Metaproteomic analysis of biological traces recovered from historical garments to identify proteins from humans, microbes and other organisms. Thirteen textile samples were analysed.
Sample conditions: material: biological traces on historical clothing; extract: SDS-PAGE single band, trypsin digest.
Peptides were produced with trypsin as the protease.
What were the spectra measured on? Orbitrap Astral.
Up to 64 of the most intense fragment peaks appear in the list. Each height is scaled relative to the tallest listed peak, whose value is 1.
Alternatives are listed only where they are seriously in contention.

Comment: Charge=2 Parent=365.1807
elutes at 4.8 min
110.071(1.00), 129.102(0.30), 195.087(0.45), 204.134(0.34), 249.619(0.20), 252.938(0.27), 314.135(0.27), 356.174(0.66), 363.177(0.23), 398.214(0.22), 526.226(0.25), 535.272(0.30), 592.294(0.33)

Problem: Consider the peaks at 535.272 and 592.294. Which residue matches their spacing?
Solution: Difference 57.022, in line with glycine (G) (residue mass 57.021).

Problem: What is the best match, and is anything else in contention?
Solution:
1) HGHGHGK 98%

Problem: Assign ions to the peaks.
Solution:
110.071: immonium H
129.102: y1-H2O
195.087: b2
204.134: y2
314.135: b3-H2O
356.174: p-H2O²⁺
398.214: y4
526.226: b5
535.272: y5
592.294: y6